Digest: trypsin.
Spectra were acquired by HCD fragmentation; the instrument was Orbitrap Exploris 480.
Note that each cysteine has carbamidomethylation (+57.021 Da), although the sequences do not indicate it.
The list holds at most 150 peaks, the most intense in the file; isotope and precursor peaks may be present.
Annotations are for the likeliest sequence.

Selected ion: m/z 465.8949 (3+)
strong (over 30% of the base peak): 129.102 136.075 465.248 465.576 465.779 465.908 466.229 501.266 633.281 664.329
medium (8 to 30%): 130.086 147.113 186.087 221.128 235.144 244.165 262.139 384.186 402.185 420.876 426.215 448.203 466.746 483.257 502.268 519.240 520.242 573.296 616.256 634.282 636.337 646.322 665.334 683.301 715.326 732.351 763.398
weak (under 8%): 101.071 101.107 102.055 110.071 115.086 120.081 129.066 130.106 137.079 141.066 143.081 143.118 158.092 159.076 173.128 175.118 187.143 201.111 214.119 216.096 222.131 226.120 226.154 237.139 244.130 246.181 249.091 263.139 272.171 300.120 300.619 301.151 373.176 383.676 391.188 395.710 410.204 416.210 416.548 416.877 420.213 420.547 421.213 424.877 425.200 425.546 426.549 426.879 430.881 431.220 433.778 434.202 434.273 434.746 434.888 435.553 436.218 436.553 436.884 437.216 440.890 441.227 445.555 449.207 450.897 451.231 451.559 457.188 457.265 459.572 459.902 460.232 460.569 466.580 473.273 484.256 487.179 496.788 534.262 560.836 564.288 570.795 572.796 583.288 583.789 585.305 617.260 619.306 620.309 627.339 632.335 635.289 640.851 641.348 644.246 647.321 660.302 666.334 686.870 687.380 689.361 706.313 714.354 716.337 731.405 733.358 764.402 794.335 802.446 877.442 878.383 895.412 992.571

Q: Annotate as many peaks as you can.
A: 147.113 (y1 +K); 262.139 (y2 +D); 448.203 (y4 +GE); 519.240 (y5 +A); 633.281 (y6 +N); 732.351 (y7 +V); 895.412 (y8 +Y); 301.151 (b3 +KGD); 501.266 (b5 +TV); 664.329 (b6 +Y); 763.398 (b7 +V); 877.442 (b8 +N); 129.102 (y1-H2O); 130.086 (y1-NH3); 244.130 (y2-H2O); 616.256 (y6-NH3); 715.326 (y7-NH3); 878.383 (y8-NH3); 384.186 (b4-H2O); 483.257 (b5-H2O); 646.322 (b6-H2O); 101.107 (a1); 473.273 (a5); 636.337 (a6); 101.071 (AG-CO internal); 129.066 (AG internal); 158.092 (NA-CO internal); 186.087 (NA internal); 214.119 (VN internal); 235.144 (VY-CO internal); 263.139 (VY internal); 102.055 (imm. E); 136.075 (imm. Y); 130.106 (y1-H2O isotope); 137.079 (imm. Y isotope); 449.207 (y4 isotope); 484.256 (b5-H2O isotope); 502.268 (b5 isotope); 520.242 (y5 isotope); 617.260 (y6-NH3 isotope); 634.282 (y6 isotope); 635.289 (y6 2nd isotope); 647.321 (b6-H2O isotope); 665.334 (b6 isotope); 666.334 (b6 2nd isotope); 733.358 (y7 isotope); 764.402 (b7 isotope)

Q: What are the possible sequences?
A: KGDTVYVNAGEDK
Estimated confidence: 99%

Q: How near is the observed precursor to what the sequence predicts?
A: Calc. m/z 465.8965, error -3.5 ppm.

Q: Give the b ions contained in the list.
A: b3, b5, b6, b7 and b8.

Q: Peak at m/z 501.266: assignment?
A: The m/z 501.266 peak is b5, meaning the first 5 residues (KGDTV), charge 1+.

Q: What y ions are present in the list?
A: y1, y2, y4, y5, y6, y7 and y8.